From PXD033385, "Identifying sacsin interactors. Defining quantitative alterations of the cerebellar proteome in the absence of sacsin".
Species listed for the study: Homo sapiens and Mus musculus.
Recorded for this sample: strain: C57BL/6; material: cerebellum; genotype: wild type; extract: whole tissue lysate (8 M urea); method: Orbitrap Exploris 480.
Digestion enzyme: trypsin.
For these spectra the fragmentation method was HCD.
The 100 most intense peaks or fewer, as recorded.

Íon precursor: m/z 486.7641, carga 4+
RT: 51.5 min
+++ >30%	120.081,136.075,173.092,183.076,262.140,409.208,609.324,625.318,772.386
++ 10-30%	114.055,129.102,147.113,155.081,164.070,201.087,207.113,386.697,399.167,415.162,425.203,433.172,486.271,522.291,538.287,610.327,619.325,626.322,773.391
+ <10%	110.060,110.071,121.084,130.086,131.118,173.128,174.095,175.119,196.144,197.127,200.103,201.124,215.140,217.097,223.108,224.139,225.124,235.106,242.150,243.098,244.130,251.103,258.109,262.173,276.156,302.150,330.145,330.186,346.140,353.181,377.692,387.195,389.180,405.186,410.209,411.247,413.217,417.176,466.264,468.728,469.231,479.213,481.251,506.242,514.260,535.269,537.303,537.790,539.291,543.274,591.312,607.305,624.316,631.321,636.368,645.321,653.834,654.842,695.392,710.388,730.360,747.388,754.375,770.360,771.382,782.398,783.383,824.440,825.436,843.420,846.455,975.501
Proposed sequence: no peptide assigned